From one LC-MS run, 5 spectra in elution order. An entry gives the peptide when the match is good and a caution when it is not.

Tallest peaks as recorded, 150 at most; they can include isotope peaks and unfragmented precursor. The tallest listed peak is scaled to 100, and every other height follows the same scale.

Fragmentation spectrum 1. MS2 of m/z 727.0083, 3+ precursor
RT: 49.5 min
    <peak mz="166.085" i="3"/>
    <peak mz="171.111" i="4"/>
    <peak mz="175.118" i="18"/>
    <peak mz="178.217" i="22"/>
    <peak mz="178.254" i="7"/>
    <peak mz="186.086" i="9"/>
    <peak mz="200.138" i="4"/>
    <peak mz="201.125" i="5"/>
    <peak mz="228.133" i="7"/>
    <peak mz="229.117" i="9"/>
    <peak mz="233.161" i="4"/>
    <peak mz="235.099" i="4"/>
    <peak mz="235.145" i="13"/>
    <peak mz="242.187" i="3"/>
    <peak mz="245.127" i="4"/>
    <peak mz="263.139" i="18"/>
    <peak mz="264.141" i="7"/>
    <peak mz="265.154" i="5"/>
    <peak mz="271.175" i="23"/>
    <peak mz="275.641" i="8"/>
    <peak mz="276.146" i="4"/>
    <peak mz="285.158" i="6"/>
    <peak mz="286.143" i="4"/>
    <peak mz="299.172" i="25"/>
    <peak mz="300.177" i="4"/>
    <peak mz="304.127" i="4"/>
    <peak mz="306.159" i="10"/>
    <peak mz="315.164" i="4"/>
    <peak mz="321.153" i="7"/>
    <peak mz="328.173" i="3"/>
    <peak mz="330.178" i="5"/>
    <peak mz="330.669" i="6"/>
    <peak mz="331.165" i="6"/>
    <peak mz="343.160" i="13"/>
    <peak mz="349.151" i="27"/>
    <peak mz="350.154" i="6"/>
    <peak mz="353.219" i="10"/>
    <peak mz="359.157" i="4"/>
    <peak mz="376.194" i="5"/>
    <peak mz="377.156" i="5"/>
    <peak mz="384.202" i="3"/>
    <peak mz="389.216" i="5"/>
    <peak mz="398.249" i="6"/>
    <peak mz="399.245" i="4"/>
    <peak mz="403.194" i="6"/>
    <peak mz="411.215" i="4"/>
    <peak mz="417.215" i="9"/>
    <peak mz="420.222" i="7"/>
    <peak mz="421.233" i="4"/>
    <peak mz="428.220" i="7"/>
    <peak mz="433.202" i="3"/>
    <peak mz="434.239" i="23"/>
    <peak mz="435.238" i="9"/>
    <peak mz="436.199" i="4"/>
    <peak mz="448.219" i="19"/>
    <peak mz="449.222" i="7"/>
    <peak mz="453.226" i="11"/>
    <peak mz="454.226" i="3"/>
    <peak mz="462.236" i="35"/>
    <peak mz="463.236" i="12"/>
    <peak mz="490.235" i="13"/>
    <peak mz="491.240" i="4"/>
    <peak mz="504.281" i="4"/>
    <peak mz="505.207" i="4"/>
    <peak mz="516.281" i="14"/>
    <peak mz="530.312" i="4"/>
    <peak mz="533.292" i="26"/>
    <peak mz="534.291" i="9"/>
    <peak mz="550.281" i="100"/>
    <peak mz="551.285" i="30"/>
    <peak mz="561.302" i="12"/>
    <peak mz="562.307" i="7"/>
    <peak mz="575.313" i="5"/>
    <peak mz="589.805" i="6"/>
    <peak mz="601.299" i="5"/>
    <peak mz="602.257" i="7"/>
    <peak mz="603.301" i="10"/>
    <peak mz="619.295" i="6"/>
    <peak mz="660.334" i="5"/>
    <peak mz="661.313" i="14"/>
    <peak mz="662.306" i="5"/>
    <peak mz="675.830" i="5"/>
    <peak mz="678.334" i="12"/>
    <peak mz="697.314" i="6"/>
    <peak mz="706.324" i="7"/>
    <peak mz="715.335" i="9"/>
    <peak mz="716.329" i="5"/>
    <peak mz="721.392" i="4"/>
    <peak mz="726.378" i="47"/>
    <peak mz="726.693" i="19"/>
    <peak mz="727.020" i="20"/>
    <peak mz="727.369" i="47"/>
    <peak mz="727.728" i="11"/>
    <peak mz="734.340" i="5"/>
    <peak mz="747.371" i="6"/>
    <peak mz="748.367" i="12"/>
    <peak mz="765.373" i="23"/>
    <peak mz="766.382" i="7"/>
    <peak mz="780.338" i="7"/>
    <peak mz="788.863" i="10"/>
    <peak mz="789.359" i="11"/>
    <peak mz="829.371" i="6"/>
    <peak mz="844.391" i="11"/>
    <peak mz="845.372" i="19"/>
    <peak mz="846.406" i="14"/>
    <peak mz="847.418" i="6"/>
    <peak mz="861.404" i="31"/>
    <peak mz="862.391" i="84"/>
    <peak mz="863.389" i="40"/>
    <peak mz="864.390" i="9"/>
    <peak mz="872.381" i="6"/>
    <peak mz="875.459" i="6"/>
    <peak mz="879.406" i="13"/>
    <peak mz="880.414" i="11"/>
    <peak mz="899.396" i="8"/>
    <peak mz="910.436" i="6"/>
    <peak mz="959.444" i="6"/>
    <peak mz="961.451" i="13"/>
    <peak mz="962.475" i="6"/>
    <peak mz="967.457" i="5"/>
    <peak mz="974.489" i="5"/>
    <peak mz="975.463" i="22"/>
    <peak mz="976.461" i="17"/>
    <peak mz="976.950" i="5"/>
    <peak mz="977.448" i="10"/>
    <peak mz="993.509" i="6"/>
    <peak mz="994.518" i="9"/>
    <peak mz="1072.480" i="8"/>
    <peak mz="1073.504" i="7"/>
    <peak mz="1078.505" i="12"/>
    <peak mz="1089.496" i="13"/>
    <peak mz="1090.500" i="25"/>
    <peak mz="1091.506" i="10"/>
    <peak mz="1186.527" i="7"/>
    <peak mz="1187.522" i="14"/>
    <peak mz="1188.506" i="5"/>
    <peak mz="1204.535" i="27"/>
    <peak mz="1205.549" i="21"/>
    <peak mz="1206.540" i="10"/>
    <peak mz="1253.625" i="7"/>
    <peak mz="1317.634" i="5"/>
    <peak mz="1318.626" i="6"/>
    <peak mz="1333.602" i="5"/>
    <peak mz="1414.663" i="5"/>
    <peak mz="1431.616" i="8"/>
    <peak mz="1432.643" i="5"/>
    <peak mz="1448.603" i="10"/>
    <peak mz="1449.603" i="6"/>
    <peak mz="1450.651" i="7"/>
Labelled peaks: {"171.111": "int. GL", "175.118": "y1", "200.138": "a3", "228.133": "b3", "229.117": "int. LD", "242.187": "int. LK", "245.127": "int. PF", "275.641": "y4++", "306.159": "y2", "315.164": "a4", "331.165": "y5-NH3++", "343.160": "b4", "359.157": "int. KDD", "436.199": "y3-NH3", "453.226": "y3", "454.226": "y3 13C", "462.236": "a5", "463.236": "a5 13C", "490.235": "b5", "491.240": "b5 13C", "504.281": "int. DFLK", "550.281": "y4", "551.285": "y4 13C", "575.313": "a6", "603.301": "b6", "661.313": "y5-NH3", "678.334": "y5", "747.371": "y6-H2O", "765.373": "y6", "766.382": "y6 13C", "780.338": "y13-NH3++", "788.863": "y13++", "789.359": "y13++ 13C", "844.391": "y7-H2O", "845.372": "y7-NH3", "862.391": "y7", "863.389": "y7 13C", "864.390": "y7 13C2", "910.436": "y15-NH3++", "961.451": "b9", "967.457": "y16-H2O++", "975.463": "y8", "976.461": "y8 13C", "1072.480": "b10-H2O", "1089.496": "y9", "1090.500": "b10", "1091.506": "b10 13C", "1186.527": "b11-H2O", "1187.522": "b11-NH3", "1204.535": "b11", "1205.549": "b11 13C", "1317.634": "b12", "1333.602": "y11", "1414.663": "b13", "1448.603": "y12", "1449.603": "y12 13C"}
Peptide: GGLDFLKDDENIN[-17.0265]SQPFMR
Confidence: 0.70
Other contenders: something unlisted, probability 0.30
Observed mass: 2178.003 Da

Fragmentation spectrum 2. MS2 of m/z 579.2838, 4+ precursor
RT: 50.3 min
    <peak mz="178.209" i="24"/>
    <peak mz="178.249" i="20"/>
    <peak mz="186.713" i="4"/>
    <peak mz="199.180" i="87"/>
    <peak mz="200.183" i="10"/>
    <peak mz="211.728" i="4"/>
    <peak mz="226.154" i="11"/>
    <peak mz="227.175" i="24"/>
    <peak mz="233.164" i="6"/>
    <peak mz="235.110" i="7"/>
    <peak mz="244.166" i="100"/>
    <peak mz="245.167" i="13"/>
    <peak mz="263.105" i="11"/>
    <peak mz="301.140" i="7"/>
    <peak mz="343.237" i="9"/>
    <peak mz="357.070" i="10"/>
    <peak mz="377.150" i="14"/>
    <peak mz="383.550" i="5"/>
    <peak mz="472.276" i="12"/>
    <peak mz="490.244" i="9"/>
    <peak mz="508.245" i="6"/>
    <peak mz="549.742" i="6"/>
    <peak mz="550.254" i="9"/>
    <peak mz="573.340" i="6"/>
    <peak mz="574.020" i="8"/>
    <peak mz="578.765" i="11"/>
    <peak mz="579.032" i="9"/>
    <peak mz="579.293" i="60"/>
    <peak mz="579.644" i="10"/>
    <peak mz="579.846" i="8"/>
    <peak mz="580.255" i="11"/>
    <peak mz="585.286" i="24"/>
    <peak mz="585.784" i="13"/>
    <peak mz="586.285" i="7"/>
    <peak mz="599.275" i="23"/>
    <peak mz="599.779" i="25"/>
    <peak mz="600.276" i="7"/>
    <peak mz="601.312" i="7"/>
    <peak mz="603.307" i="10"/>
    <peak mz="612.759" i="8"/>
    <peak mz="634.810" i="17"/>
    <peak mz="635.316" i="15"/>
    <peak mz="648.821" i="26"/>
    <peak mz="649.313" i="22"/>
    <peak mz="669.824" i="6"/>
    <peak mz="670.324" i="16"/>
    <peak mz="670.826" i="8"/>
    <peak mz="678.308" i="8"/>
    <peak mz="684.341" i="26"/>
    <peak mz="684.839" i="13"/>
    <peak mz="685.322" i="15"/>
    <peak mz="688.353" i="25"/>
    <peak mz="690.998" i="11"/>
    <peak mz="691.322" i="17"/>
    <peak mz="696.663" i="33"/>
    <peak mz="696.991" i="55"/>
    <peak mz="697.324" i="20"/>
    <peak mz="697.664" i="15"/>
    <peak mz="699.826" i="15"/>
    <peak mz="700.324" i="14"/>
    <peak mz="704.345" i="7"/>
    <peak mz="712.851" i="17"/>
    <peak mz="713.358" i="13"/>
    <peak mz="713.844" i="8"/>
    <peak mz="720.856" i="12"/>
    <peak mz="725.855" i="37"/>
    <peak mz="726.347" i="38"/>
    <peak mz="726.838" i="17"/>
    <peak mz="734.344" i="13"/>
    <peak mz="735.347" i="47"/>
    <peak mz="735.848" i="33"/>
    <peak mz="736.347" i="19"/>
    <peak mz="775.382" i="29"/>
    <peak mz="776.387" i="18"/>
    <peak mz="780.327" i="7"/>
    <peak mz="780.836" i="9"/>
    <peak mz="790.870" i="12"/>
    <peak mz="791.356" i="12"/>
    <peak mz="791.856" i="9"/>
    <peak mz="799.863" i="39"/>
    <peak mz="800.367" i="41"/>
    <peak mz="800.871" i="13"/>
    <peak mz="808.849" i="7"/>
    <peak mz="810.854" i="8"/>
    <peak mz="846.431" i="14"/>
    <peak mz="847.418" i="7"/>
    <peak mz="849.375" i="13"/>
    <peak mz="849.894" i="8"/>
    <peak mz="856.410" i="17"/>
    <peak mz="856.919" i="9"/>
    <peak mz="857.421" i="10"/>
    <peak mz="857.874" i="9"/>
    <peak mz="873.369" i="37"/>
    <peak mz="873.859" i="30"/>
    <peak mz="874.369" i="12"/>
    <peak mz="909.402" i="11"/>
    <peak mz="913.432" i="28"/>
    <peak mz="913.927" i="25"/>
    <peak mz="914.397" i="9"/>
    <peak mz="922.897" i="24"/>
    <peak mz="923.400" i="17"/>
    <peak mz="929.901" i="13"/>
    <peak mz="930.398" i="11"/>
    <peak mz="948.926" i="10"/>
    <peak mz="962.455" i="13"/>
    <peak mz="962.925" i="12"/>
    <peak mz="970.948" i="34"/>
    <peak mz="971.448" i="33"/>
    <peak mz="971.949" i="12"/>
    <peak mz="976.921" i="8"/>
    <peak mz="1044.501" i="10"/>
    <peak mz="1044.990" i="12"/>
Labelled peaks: none made
Peptide: unidentified
Observed mass: 2313.106 Da

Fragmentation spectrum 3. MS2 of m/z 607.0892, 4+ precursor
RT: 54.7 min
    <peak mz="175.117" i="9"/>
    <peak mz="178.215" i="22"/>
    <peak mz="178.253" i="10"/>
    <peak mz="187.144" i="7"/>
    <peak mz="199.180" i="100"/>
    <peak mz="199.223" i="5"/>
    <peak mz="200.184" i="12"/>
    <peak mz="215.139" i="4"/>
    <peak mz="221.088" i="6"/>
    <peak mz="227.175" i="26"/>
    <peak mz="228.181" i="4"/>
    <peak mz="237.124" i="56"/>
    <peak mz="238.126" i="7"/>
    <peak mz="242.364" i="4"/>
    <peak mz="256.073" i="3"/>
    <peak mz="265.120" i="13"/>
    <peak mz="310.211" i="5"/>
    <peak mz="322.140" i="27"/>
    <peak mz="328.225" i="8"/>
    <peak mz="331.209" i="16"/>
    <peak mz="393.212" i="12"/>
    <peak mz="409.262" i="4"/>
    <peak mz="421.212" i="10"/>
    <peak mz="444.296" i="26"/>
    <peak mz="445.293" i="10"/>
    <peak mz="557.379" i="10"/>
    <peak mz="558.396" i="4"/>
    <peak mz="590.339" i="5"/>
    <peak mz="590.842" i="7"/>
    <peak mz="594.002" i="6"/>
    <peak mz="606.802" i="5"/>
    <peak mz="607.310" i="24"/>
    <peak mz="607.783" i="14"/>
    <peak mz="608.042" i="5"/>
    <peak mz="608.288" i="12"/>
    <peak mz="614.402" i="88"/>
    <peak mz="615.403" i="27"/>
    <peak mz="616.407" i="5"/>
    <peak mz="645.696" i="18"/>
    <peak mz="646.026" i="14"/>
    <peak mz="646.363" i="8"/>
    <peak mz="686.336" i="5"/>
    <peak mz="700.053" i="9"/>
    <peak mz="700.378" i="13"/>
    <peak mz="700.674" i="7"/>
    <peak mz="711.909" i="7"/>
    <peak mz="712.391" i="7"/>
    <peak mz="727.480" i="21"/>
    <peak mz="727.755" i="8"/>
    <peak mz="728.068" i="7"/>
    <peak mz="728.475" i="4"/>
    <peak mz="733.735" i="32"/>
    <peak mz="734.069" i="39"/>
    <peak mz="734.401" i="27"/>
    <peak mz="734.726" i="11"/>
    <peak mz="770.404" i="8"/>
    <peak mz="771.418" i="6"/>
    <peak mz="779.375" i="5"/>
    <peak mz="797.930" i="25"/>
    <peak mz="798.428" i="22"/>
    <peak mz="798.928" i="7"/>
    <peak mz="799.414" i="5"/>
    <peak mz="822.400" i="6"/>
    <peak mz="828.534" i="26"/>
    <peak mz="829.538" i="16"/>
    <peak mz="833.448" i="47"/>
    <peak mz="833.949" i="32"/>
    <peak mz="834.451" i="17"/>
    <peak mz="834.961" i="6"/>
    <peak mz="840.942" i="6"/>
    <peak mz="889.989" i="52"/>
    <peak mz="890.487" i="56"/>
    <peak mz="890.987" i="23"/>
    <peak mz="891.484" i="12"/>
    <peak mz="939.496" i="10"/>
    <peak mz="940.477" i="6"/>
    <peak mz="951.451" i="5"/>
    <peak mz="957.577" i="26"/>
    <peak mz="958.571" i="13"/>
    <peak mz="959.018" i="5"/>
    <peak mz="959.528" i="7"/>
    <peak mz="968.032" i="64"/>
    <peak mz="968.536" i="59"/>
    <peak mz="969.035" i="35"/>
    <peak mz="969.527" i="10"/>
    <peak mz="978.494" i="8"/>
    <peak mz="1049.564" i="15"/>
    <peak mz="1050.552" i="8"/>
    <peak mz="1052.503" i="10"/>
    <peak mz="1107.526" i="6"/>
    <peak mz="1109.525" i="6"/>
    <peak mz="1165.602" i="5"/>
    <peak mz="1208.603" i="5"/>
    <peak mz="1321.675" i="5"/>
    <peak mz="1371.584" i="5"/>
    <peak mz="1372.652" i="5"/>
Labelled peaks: {"175.117": "y1", "187.144": "int. IT-CO", "199.180": "a2", "200.184": "a2 13C", "215.139": "int. IT", "227.175": "b2", "228.181": "b2 13C", "237.124": "int. TY-CO", "238.126": "int. TY-CO 13C", "265.120": "int. TY", "310.211": "b3-H2O", "322.140": "int. TYG", "328.225": "b3", "331.209": "y3", "421.212": "int. TYGV", "444.296": "y4", "557.379": "y5", "614.402": "y6", "615.403": "y6 13C", "616.407": "y6 13C2", "645.696": "y19+++", "646.026": "y19+++ 13C", "646.363": "y19+++ 13C2", "700.053": "y20+++", "711.909": "y13++", "727.480": "y7", "733.735": "y21+++", "734.069": "y21+++ 13C", "734.401": "y21+++ 13C2", "771.418": "y22+++", "797.930": "y15++", "798.428": "y15++ 13C", "798.928": "y15++ 13C2", "799.414": "b15++", "828.534": "y8", "829.538": "y8 13C", "833.448": "y16++", "833.949": "y16++ 13C", "834.451": "y16++ 13C2", "840.942": "b16-H2O++", "889.989": "y17++", "890.487": "y17++ 13C", "890.987": "y17++ 13C2", "891.484": "y17++ 13C3", "957.577": "y9", "959.018": "y19-H2O++", "959.528": "y19-NH3++", "968.032": "y19++", "968.536": "y19++ 13C", "969.035": "y19++ 13C2", "1049.564": "y20++"}
Peptide: LITYGVLAGDKDSIETIGIIGVR + a sodium ion in place of a proton (+21.982 Da) (site open)
Confidence: 0.90
Observed mass: 2424.328 Da

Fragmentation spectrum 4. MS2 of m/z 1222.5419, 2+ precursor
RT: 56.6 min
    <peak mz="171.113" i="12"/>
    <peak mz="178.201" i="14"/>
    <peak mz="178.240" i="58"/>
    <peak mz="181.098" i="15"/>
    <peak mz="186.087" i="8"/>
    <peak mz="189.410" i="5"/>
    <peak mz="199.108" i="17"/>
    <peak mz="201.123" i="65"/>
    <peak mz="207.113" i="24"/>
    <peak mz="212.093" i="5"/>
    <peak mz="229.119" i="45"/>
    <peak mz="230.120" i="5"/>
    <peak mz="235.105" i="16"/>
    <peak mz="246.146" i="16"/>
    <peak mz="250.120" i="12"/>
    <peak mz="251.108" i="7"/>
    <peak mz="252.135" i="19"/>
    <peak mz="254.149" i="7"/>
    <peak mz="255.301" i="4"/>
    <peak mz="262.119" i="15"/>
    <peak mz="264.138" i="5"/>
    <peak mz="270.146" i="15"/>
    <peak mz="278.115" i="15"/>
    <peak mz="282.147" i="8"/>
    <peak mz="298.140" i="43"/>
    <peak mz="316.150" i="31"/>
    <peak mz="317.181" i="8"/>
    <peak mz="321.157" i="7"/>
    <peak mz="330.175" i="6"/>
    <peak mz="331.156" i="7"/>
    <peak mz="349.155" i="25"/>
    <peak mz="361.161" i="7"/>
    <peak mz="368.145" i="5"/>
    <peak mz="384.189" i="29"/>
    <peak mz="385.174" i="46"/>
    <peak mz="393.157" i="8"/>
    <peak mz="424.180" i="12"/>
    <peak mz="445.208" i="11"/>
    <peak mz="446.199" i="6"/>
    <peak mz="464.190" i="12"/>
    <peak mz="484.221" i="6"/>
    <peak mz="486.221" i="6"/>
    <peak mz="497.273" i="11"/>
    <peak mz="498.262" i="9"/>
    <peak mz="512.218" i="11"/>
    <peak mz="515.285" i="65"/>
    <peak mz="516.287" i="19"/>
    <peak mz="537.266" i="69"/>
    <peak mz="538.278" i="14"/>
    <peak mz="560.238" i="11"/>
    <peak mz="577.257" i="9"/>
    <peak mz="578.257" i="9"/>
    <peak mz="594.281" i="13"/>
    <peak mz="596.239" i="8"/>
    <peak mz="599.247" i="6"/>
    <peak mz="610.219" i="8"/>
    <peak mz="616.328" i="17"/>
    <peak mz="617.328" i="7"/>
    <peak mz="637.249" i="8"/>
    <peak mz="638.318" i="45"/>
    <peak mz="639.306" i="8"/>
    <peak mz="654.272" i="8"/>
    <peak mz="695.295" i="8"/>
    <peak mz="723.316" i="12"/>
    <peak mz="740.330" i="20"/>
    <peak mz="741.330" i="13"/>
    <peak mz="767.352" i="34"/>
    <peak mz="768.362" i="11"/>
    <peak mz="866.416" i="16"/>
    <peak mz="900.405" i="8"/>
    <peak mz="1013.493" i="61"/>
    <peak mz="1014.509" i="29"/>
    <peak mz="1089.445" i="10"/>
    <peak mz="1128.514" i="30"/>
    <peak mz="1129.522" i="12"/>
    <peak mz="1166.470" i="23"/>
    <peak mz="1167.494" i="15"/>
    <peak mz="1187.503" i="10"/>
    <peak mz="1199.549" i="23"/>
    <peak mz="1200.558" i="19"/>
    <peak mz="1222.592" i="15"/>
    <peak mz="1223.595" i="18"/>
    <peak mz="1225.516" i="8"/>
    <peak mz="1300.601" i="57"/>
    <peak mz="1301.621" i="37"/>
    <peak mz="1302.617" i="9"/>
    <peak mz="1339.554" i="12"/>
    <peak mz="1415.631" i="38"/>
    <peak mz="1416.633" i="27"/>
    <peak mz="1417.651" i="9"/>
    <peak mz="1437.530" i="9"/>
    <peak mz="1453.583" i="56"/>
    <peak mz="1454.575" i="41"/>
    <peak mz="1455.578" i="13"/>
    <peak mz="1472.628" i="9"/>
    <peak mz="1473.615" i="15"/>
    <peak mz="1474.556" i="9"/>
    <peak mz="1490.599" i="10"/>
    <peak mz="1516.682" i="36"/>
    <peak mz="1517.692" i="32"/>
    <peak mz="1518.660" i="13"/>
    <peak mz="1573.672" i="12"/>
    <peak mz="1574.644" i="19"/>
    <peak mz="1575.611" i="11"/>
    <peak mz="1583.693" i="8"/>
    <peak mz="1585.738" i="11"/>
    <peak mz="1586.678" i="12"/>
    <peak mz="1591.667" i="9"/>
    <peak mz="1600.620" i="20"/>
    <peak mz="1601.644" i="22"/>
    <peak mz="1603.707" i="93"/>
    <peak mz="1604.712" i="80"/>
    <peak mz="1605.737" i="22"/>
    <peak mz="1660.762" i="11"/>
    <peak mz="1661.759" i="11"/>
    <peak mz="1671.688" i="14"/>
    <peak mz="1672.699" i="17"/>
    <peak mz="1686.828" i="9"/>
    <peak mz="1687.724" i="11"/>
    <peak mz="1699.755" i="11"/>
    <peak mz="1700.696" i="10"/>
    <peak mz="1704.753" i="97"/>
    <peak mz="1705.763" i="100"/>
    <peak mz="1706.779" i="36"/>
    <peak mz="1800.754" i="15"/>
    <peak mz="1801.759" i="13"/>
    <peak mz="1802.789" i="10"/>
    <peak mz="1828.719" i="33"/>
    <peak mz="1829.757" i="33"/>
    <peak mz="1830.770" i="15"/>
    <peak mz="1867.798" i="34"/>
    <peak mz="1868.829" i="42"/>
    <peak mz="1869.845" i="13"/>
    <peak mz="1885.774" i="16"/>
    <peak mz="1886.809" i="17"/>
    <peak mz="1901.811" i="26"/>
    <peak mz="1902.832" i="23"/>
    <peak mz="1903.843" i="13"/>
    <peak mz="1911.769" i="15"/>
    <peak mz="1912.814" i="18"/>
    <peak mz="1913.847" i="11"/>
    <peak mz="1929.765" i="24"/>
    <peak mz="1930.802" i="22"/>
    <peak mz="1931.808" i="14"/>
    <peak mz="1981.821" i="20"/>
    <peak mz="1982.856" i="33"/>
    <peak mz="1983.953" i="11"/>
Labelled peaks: {"171.113": "int. TP-CO", "181.098": "int. TP-H2O", "186.087": "int. AN", "199.108": "int. TP", "201.123": "a2", "207.113": "int. SF-CO", "229.119": "b2", "230.120": "b2 13C", "235.105": "int. SF", "246.146": "y2", "250.120": "int. NY-CO", "252.135": "int. PTA-H2O", "262.119": "int. FN", "270.146": "int. PTA", "278.115": "int. NY", "298.140": "b3-H2O", "316.150": "b3", "317.181": "y3", "384.189": "int. PTAN", "445.208": "b4-H2O", "497.273": "y5-H2O", "498.262": "y5-NH3", "515.285": "y5", "516.287": "y5 13C", "560.238": "b5-NH3", "577.257": "b5", "616.328": "y6", "617.328": "y6 13C", "740.330": "b6", "741.330": "b6 13C", "767.352": "y7", "768.362": "y7 13C", "866.416": "y8", "1013.493": "y9", "1128.514": "y10", "1129.522": "y10 13C", "1199.549": "y11", "1200.558": "y11 13C", "1300.601": "y12", "1415.631": "y13", "1416.633": "y13 13C", "1516.682": "y14", "1517.692": "y14 13C", "1586.678": "y15-NH3", "1603.707": "y15", "1604.712": "y15 13C", "1687.724": "y16-NH3", "1704.753": "y16", "1705.763": "y16 13C", "1706.779": "y16 13C2", "1800.754": "a16", "1801.759": "a16 13C", "1828.719": "b16", "1867.798": "y17", "1901.811": "a17", "1911.769": "b17-H2O", "1929.765": "b17", "1981.821": "y18"}
Peptide: DISFNYTSTDTADFVETPTANI plus a sodium ion in place of a proton (+21.982 Da), site not determined
Confidence: 0.90
Observed mass: 2443.069 Da

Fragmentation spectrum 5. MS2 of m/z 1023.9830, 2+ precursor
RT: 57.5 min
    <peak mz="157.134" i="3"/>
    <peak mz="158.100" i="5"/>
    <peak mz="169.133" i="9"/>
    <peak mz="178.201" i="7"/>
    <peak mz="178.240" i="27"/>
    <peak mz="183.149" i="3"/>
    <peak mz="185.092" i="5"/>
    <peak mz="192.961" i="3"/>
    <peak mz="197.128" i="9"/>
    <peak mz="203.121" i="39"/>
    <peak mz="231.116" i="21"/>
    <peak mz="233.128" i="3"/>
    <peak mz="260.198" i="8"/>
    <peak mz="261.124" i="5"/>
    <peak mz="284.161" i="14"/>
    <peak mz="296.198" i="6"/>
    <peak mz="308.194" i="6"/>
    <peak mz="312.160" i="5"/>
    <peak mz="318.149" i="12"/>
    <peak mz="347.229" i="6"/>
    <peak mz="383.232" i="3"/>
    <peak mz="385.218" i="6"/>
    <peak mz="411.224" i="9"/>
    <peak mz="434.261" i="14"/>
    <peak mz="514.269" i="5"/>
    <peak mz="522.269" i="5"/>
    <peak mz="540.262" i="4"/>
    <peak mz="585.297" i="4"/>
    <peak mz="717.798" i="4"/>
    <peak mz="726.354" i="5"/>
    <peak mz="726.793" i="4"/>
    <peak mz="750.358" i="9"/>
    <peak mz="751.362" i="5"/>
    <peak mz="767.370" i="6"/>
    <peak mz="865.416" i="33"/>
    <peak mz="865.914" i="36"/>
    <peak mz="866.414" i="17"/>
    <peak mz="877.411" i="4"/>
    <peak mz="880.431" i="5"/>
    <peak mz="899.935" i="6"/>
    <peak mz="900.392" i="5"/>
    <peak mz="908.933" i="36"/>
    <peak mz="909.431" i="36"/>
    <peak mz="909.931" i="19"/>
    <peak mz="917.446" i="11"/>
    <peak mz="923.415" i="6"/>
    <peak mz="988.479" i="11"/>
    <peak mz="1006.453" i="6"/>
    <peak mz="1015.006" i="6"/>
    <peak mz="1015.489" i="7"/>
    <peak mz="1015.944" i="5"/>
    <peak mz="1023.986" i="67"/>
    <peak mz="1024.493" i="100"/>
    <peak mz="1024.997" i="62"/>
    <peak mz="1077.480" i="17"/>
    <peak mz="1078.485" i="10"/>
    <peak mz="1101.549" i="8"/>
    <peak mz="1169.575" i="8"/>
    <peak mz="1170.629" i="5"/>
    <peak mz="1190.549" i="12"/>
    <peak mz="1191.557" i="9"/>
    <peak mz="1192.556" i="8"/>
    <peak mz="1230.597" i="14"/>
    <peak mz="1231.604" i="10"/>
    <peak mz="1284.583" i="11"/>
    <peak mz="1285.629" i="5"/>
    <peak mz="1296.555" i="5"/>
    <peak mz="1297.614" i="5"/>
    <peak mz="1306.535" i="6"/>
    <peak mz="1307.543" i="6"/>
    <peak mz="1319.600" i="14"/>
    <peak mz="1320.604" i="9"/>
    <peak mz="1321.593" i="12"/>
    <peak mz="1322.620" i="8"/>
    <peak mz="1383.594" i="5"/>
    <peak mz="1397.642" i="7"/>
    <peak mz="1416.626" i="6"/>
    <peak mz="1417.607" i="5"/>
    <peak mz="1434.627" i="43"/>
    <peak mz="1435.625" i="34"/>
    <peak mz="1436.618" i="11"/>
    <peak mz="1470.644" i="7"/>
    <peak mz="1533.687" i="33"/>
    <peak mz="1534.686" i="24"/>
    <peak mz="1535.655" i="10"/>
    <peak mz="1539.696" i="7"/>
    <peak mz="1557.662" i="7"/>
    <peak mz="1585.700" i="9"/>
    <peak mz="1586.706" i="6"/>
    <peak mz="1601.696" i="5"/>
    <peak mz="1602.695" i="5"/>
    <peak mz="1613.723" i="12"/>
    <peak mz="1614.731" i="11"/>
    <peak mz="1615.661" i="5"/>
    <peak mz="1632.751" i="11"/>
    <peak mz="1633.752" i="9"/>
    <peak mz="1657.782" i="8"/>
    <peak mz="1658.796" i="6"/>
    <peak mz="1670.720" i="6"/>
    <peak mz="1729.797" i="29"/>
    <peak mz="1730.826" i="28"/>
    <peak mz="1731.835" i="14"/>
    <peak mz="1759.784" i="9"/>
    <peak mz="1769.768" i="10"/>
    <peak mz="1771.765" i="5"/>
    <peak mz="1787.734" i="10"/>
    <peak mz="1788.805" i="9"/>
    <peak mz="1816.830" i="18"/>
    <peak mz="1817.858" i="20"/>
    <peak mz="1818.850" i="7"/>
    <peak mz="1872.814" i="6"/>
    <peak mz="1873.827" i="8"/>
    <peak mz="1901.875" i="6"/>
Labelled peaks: {"169.133": "int. PV-CO", "185.092": "int. SP", "197.128": "int. PV", "203.121": "a2", "231.116": "b2", "260.198": "y2", "284.161": "int. VSP", "296.198": "int. PVV", "318.149": "b3", "347.229": "y3", "383.232": "int. VSPV", "411.224": "int. PVVD", "434.261": "y4", "514.269": "b5", "726.354": "y6", "865.416": "y15++", "865.914": "y15++ 13C", "866.414": "y15++ 13C2", "899.935": "y16-H2O++", "908.933": "y16++", "909.431": "y16++ 13C", "909.931": "y16++ 13C2", "1006.453": "y8", "1015.489": "precursor-NH3++", "1023.986": "precursor++", "1024.493": "precursor++ 13C", "1024.997": "precursor++ 13C2", "1077.480": "y9", "1078.485": "y9 13C", "1190.549": "y10", "1191.557": "y10 13C", "1192.556": "y10 13C2", "1319.600": "y11", "1320.604": "y11 13C", "1321.593": "b12", "1416.626": "y12-H2O", "1417.607": "y12-NH3", "1434.627": "y12", "1435.625": "y12 13C", "1436.618": "y12 13C2", "1533.687": "y13", "1534.686": "y13 13C", "1585.700": "a14", "1586.706": "a14 13C", "1613.723": "b14", "1614.731": "b14 13C", "1632.751": "y14", "1633.752": "y14 13C", "1729.797": "y15", "1759.784": "a16", "1769.768": "b16-H2O", "1787.734": "b16", "1816.830": "y16"}
Peptide: MVSPVVDEIAEEYESSIK plus a sodium ion in place of a proton (+21.982 Da), site not determined
Confidence: 0.90
Observed mass: 2045.951 Da

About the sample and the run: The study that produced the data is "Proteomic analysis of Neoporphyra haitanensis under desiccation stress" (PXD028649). The sample derives from Pyropia haitanensis. Recorded for this sample: material: thalli; treatment: desiccation to 5% relative water content. The peptides come from proteins digested with trypsin. Measured on Orbitrap Fusion Lumos (HCD).